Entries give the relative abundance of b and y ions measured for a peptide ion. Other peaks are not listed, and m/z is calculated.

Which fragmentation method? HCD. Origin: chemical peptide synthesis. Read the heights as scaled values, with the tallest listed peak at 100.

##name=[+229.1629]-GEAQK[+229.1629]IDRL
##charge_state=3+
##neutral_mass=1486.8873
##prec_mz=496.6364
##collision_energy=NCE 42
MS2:
#1 132.10 → 5 = y_1
#2 287.19 → 15 = b_1
#3 288.20 → 100 = y_2
#4 403.23 → 15 = y_3
#5 416.23 → 54 = b_2
#6 437.29 → 3 = y_5^2+
#7 486.80 → 92 = b_5^2+
#8 516.31 → 8 = y_4
#9 536.84 → 13 = y_7^2+
#10 543.34 → 18 = b_6^2+
#11 600.85 → 97 = b_7^2+
#12 601.36 → 74 = y_8^2+
#13 615.33 → 26 = b_4
$$$$

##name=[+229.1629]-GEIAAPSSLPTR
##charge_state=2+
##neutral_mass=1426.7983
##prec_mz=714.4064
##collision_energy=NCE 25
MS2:
#1 175.12 → 32 = y_1
#2 287.19 → 12 = b_1
#3 373.22 → 29 = y_3
#4 416.23 → 71 = b_2
#5 486.30 → 12 = y_4
#6 529.32 → 48 = b_3
#7 600.36 → 43 = b_4
#8 671.39 → 100 = b_5
#9 757.42 → 78 = y_7
#10 828.46 → 30 = y_8
#11 899.49 → 43 = y_9
#12 942.51 → 11 = b_8
#13 1012.58 → 34 = y_10
#14 1055.59 → 28 = b_9
$$$$

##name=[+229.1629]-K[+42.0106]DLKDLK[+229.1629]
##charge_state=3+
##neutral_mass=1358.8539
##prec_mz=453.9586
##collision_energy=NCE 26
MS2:
#1 245.18 → 2 = y_2^2+
#2 366.74 → 7 = y_4^2+
#3 376.28 → 74 = y_1
#4 378.74 → 60 = b_4^2+
#5 423.29 → 41 = y_5^2+
#6 436.26 → 69 = b_5^2+
#7 489.36 → 53 = y_2
#8 492.80 → 19 = b_6^2+
#9 515.30 → 42 = b_2
#10 604.39 → 100 = y_3
#11 628.39 → 18 = b_3
#12 756.48 → 6 = b_4
$$$$

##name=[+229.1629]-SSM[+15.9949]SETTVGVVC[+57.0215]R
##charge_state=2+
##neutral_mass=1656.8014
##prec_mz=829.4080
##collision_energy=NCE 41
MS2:
#1 175.12 → 100 = y_1
#2 317.20 → 76 = b_1
#3 335.15 → 27 = y_2
#4 404.23 → 61 = b_2
#5 434.22 → 21 = y_3
#6 533.29 → 5 = y_4
#7 551.27 → 13 = b_3
#8 590.31 → 46 = y_5
#9 638.30 → 4 = b_4
#10 689.38 → 45 = y_6
#11 767.34 → 5 = b_5
#12 790.42 → 49 = y_7
#13 868.39 → 5 = b_6
#14 891.47 → 84 = y_8
#15 969.44 → 13 = b_7
#16 1020.51 → 65 = y_9
#17 1107.55 → 62 = y_10
#18 1125.53 → 20 = b_9
#19 1224.60 → 4 = b_10
$$$$